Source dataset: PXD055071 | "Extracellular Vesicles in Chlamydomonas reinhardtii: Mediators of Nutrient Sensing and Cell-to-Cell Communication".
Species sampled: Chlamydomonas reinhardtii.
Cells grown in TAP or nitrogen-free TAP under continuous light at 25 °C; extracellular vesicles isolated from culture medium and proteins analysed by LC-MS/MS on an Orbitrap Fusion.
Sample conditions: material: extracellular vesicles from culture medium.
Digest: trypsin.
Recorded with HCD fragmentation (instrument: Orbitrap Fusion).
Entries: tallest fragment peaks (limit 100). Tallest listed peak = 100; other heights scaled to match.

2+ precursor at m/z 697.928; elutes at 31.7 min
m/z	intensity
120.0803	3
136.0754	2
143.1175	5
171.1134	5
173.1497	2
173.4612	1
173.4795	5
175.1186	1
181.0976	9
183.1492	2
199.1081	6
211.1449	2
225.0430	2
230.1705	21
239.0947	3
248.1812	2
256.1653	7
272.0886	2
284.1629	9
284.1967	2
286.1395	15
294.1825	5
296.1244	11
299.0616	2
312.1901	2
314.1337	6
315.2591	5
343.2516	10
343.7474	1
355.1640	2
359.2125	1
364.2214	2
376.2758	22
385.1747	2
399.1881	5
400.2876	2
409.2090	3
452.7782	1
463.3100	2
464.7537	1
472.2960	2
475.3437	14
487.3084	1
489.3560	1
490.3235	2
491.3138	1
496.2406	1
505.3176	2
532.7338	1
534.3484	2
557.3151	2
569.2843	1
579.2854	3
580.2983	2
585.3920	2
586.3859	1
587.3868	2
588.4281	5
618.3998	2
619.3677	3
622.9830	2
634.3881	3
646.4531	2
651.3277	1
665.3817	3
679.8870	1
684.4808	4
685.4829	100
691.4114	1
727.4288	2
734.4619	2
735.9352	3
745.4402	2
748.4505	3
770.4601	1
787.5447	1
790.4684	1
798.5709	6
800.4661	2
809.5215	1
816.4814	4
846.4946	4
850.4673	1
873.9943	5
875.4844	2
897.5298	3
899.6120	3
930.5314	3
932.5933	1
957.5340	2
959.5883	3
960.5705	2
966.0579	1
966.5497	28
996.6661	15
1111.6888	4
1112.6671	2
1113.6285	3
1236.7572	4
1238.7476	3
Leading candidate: [Acetyl]-AGIDPTLPIVK[TMT6plex]
Estimated confidence: 99%
Chemical formula: C62[13C]4H112N13[15N]O18
Calculated monoisotopic mass: 1393.8384 Da
From protein: Coatomer subunit zeta (CHLRE_08g371450v5, A0A2K3DH79)
Taxon: Chlamydomonas reinhardtii
Neutral mass: 1393.841 Da
Ion assignments: 143.1175 = internal-GI-CO, 171.1134 = internal-GI, 181.0976 = internal-PT-H2O, 183.1492 = internal-LP-CO, 199.1081 = internal-PT, 211.1449 = internal-LP, 230.1705 = tag ion, 256.1653 = a3, 284.1629 = b3, 286.1395 = internal-GID, 294.1825 = internal-PTL-H2O, 296.1244 = internal-DPT-H2O, 312.1901 = internal-PTL, 314.1337 = internal-DPT, 376.2758 = y1, 399.1881 = b4, 475.3437 = y2, 490.3235 = y7-NH3(2+), 496.2406 = b5, 588.4281 = y3, 685.4829 = y4, 798.5709 = y5, 899.6120 = y6, 996.6661 = y7, 1111.6888 = y8